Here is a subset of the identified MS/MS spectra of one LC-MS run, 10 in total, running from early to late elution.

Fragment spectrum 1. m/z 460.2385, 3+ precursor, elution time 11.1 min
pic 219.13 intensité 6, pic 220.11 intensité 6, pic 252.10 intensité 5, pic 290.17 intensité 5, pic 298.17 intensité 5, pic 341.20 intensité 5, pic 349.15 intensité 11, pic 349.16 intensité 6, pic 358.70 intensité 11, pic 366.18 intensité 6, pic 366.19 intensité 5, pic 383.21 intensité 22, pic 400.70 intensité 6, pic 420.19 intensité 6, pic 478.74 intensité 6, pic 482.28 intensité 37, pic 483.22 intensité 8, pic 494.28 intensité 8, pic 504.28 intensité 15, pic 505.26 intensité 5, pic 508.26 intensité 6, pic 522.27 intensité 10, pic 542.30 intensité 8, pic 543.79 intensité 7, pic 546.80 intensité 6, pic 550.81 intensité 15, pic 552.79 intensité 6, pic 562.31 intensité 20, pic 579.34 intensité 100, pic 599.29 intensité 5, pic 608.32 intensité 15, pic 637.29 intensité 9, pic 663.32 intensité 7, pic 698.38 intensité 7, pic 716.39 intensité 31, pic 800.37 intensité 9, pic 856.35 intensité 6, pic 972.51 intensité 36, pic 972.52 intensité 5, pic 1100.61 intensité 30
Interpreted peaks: 383.21 (y3), 482.28 (y4), 579.34 (y5), 290.17 (y5²⁺), 716.39 (y6), 358.70 (y6²⁺), 972.51 (y9), 1100.61 (y10), 550.81 (y10²⁺), 608.32 (y11²⁺), 663.32 (b6), 800.37 (b7), 366.18 (y3-NH3), 562.31 (y5-NH3), 542.30 (y10-NH3²⁺)
Peptide matches:
* YDKGAQHPVHAR - 99%
Modifications: none | Monoisotopic mass: 1377.6902 Da | Mass error: +2.5 ppm | Share of listed intensity explained: 68% | Protein match: Protease II PtrB (ptrB, A0A0H3C724)

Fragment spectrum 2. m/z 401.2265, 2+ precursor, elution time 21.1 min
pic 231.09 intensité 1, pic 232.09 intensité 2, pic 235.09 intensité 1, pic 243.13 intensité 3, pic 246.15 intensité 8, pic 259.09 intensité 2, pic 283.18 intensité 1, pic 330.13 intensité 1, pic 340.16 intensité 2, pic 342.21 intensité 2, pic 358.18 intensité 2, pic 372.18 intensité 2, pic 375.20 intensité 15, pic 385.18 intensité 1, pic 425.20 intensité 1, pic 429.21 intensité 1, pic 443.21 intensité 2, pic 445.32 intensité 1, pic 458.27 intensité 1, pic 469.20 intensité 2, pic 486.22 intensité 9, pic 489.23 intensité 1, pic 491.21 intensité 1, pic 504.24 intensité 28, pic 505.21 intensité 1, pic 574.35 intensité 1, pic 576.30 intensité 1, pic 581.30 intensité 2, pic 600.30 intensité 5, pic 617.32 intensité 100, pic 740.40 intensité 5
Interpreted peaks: 246.15 (y2), 375.20 (y3), 504.24 (y4), 617.32 (y5), 358.18 (y3-NH3), 486.22 (y4-H2O), 600.30 (y5-NH3), 259.09 (internal EE), 330.13 (internal EEA), 372.18 (internal LEE)
Peptide matches:
* AILEEAR - 99%
Modifications: none | Monoisotopic mass: 800.4392 Da | Mass error: -1.0 ppm | Share of listed intensity explained: 83% | Protein match: 30S ribosomal protein S1 (CCNA_03702, A0A0H3CCW5)

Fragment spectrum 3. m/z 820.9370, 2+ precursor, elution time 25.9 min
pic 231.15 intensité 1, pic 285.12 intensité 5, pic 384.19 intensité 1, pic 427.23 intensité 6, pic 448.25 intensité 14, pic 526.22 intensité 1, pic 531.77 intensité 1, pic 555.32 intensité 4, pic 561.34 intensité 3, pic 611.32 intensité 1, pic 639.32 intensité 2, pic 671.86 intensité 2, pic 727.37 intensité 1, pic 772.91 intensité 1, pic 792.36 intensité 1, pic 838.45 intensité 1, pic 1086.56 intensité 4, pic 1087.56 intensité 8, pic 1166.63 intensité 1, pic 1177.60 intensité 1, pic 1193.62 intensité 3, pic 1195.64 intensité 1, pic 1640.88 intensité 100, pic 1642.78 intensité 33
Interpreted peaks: 448.25 (y4), 561.34 (y5), 1086.56 (y11), 671.86 (y14²⁺), 427.23 (b5), 555.32 (b6), 838.45 (b9), 1193.62 (b13), 727.37 (y15-NH3²⁺), 531.77 (b12-H2O²⁺), 1640.88 (precursor)
Peptide matches:
* VAQGAKPGEGGQLPGFK - 90%
Modifications: none | Monoisotopic mass: 1639.8682 Da | Mass error: -5.3 ppm | Share of listed intensity explained: 71% | Protein match: Glutamate synthase [NADPH] large chain (gltB, A0A0H3CDU5)

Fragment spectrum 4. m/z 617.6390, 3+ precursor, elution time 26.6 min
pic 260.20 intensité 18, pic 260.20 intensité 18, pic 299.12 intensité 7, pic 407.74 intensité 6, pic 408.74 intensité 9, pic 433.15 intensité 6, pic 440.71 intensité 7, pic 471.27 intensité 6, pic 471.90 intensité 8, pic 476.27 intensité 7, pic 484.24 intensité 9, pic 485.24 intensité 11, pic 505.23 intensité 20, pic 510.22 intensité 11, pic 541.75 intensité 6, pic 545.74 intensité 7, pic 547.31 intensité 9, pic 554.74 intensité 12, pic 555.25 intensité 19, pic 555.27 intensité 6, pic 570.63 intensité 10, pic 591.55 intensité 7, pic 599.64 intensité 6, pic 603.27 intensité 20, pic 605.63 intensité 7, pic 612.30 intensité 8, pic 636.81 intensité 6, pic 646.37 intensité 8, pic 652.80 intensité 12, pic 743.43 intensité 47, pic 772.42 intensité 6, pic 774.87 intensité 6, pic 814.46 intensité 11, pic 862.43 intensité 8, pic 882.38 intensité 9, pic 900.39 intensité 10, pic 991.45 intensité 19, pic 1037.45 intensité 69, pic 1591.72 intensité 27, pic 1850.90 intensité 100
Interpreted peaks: 260.20 (y2), 547.31 (y5), 646.37 (y6), 743.43 (y7), 814.46 (y8), 407.74 (y8²⁺), 476.27 (y9²⁺), 900.39 (b7), 1037.45 (b8), 554.74 (b9²⁺), 603.27 (b10²⁺), 652.80 (b11²⁺), 1591.72 (b14), 882.38 (b7-H2O), 510.22 (b8-H2O²⁺), 545.74 (b9-H2O²⁺), 1850.90 (precursor), 484.24 (internal PVTAD)
Peptide matches:
* EWERPSDHAPVTADLK - 90%
Modifications: none | Monoisotopic mass: 1849.8959 Da | Mass error: -0.4 ppm | Share of listed intensity explained: 66% | Protein match: Exodeoxyribonuclease III (CCNA_03821, A0A0H3CG43)

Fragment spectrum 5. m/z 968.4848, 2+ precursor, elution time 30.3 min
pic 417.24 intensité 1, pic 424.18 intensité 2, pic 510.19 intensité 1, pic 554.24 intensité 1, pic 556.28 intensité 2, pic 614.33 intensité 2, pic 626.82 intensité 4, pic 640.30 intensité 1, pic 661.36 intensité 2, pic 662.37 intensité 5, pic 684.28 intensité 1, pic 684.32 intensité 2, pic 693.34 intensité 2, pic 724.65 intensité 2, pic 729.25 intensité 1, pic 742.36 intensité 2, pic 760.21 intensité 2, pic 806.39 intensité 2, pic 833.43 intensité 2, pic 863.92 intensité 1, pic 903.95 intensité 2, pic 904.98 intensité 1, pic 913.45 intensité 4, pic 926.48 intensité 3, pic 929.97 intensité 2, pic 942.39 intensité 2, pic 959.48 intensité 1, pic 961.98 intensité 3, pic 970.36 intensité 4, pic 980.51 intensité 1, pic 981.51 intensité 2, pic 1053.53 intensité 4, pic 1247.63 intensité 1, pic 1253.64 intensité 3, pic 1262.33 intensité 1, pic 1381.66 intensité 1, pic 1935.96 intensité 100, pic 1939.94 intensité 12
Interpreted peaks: 417.24 (y3), 661.36 (y5), 926.48 (y8), 626.82 (y12²⁺), 1381.66 (y13), 684.32 (b6), 980.51 (y9-NH3), 959.48 (precursor-H2O²⁺)
Peptide matches:
* LPDQTEPASAAGHPFLER - 90%
Modifications: none | Monoisotopic mass: 1934.9486 Da | Mass error: +3.3 ppm | Share of listed intensity explained: 9% | Protein match: 4-deoxy-L-threo-5-hexosulose-uronate ketol-isomerase (kduI, B8H5V5)

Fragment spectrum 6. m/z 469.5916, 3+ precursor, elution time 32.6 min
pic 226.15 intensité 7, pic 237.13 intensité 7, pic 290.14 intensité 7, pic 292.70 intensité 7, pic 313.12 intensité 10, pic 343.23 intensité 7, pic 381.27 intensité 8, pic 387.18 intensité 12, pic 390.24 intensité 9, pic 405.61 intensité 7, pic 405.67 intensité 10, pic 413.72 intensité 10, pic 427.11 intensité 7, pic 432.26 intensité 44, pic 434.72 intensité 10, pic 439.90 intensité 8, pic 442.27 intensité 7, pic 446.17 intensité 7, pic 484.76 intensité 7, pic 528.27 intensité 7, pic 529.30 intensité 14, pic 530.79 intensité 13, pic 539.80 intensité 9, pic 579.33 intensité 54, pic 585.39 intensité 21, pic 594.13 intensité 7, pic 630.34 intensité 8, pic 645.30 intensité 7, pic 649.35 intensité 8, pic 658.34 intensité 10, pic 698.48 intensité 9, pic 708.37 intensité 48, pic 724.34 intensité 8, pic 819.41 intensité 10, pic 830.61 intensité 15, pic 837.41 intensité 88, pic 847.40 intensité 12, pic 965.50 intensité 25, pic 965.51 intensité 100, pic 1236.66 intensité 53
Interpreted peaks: 432.26 (y4), 579.33 (y5), 708.37 (y6), 837.41 (y7), 965.50 (y8), 539.80 (y9²⁺), 1236.66 (y11), 442.27 (b5), 819.41 (y7-H2O), 530.79 (y9-H2O²⁺)
Peptide matches:
* AVSALKEEFGSLR - 99%
Modifications: none | Monoisotopic mass: 1405.7565 Da | Mass error: -2.5 ppm | Share of listed intensity explained: 49% | Protein match: Ribosome-recycling factor (frr, B8GWS0)

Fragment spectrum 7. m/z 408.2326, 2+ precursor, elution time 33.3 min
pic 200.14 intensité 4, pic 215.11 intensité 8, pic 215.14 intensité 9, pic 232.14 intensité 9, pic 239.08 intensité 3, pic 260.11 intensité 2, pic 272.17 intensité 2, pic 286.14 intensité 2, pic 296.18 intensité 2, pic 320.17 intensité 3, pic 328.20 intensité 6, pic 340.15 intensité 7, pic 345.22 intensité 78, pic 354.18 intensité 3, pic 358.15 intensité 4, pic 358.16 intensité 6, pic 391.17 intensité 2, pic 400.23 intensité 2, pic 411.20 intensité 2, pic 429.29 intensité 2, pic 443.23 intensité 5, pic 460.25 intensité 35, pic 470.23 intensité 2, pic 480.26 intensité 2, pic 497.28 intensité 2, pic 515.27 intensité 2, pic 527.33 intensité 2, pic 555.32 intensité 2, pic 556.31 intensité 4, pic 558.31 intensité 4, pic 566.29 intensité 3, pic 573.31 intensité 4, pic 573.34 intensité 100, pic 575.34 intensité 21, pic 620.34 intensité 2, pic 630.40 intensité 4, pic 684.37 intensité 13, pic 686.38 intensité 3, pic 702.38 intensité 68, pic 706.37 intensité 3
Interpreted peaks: 232.14 (y2), 345.22 (y3), 460.25 (y4), 573.34 (y5), 702.38 (y6), 215.11 (y2-NH3), 328.20 (y3-NH3), 556.31 (y5-NH3), 684.37 (y6-H2O), 215.14 (a2), 286.14 (internal DLG), 340.15 (internal ELD-H2O), 358.16 (internal ELD)
Peptide matches:
* LELDLGR - 99%
Modifications: none | Monoisotopic mass: 814.4549 Da | Mass error: -5.2 ppm | Share of listed intensity explained: 79% | Protein match: Tetratricopeptide repeat family protein (CCNA_01479, A0A0H3C7F9)

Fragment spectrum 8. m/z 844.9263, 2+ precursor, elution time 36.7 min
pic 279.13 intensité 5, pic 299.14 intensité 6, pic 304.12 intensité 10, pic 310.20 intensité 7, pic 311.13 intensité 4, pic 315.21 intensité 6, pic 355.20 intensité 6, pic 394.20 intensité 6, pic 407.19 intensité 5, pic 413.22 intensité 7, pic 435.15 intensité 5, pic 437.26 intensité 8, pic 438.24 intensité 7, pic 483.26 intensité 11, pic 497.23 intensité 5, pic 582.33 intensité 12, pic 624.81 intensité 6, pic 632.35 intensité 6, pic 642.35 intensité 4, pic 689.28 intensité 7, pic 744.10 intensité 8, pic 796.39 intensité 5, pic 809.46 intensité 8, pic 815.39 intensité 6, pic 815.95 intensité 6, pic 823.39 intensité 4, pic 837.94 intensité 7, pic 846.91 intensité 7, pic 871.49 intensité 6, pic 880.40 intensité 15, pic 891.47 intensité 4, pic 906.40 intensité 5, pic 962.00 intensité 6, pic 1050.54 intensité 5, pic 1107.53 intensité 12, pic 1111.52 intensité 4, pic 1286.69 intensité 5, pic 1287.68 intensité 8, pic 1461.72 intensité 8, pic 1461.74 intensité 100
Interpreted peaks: 823.39 (y7), 880.40 (y8), 1107.53 (y11), 1461.72 (y15), 582.33 (b6), 809.46 (b9), 1111.52 (b12-NH3)
Peptide matches:
* VQPGSLGAVGFDDEGIK - 90%
Modifications: none | Monoisotopic mass: 1687.8417 Da | Mass error: -2.2 ppm | Share of listed intensity explained: 18% | Protein match: Zinc metalloprotease (CCNA_02914, A0A0H3CAA6)

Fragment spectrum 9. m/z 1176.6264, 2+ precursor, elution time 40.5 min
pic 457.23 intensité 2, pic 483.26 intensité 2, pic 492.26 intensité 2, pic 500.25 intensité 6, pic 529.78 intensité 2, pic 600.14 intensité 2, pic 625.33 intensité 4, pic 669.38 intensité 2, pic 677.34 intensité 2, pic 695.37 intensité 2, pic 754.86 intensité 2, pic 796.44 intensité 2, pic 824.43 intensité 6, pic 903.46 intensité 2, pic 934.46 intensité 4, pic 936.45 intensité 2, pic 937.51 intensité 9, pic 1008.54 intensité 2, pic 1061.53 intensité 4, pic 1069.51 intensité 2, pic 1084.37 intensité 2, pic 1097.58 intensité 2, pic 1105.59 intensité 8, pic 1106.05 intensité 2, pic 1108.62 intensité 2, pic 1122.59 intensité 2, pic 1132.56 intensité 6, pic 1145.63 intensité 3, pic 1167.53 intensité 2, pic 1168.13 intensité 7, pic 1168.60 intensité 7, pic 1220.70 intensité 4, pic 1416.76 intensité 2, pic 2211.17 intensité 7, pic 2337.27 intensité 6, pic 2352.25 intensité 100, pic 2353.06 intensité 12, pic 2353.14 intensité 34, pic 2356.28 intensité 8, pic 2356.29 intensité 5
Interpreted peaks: 492.26 (y4), 677.34 (y6), 1061.53 (y10), 1132.56 (y11), 1105.59 (y22²⁺), 625.33 (b7), 824.43 (b9), 937.51 (b10), 1008.54 (b11), 1220.70 (b13), 1168.13 (precursor-NH3²⁺), 2352.25 (precursor)
Peptide matches:
* AAPTANVAQIAVLAQGQAANGLM[Oxidation]R - 90%
Modifications: oxidation on M23 | Monoisotopic mass: 2351.2380 Da | Mass error: +0.1 ppm | Share of listed intensity explained: 55% | Protein match: Parvulin-like PPIase (CCNA_01971, A0A0H3C975)

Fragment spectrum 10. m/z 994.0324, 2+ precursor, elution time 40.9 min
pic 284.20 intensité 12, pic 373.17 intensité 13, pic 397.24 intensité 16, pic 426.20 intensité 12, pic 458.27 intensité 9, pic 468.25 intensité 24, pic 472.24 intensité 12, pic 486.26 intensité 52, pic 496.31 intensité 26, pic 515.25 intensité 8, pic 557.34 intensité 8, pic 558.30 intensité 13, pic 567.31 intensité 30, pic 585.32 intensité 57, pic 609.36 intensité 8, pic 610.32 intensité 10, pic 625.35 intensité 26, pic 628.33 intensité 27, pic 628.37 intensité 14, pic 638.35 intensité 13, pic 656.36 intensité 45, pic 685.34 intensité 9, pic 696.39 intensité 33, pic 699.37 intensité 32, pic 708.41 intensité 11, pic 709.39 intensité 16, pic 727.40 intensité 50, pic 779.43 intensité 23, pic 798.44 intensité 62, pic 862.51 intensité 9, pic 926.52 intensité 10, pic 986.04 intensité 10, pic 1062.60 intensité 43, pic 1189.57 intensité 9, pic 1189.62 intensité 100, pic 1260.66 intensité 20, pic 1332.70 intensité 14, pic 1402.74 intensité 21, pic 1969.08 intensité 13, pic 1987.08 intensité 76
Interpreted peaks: 862.51 (y7), 1189.62 (y10), 1260.66 (y11), 1402.74 (y13), 373.17 (b4), 486.26 (b5), 585.32 (b6), 656.36 (b7), 727.40 (b8), 798.44 (b9), 468.25 (b5-H2O), 567.31 (b6-H2O), 638.35 (b7-H2O), 709.39 (b8-H2O), 628.37 (a7), 284.20 (internal ALV)
Peptide matches:
* TAEALVAAAPDDQYALVLR - 90%
Modifications: none | Monoisotopic mass: 1986.0422 Da | Mass error: +4.0 ppm | Share of listed intensity explained: 54% | Protein match: Tetratricopeptide repeat-containing 2OG-Fe(II) oxygenase (CCNA_02909, A0A0H3CAZ9)
Further peaks fit a co-eluting peptide: SPIVVEATQPSAVLSVAYR, 2+, precursor 994.05. Ions: 397.24 (b4), 496.31 (b5), 625.35 (b6), 708.41 (y6), 1062.60 (y10)

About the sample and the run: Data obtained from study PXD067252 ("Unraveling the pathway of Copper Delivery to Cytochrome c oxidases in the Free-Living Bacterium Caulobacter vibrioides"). Material from Caulobacter vibrioides NA1000 was analysed. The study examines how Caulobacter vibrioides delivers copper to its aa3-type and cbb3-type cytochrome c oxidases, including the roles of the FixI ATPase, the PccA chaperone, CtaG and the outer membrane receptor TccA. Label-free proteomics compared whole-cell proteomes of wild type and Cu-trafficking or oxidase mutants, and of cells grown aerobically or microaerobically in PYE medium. Recorded for this sample: strain: NA1000; material: whole cells. Cleavage enzyme: trypsin. The measurements were made on timsTOF Pro.